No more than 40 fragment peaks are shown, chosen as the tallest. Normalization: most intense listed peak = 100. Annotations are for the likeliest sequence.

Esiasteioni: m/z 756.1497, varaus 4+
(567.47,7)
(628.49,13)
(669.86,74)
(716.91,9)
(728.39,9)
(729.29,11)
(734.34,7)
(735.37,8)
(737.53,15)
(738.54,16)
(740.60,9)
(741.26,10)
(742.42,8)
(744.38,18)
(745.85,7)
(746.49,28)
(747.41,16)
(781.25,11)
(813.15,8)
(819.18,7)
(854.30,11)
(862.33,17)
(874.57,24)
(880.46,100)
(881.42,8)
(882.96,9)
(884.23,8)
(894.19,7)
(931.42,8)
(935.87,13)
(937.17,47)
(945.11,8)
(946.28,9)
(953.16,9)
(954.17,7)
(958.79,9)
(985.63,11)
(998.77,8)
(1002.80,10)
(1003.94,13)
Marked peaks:
880.46: y7
935.87: b17²⁺
985.63: b18²⁺ +V
734.34: y6-NH3
937.17: y25³⁺ or y8
881.42: y7+i
Proposed sequence: VIGIPGDKIEYIDDKLTVN(deam)GEAIEYQK
Conf.: tentative

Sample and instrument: Species listed for the study: Bathymodiolus thermophilus and Bathymodiolus azoricus. Sample details: material: gill tissue. Cleaved with trypsin. The fragment scans are low resolution (about ±0.5 m/z).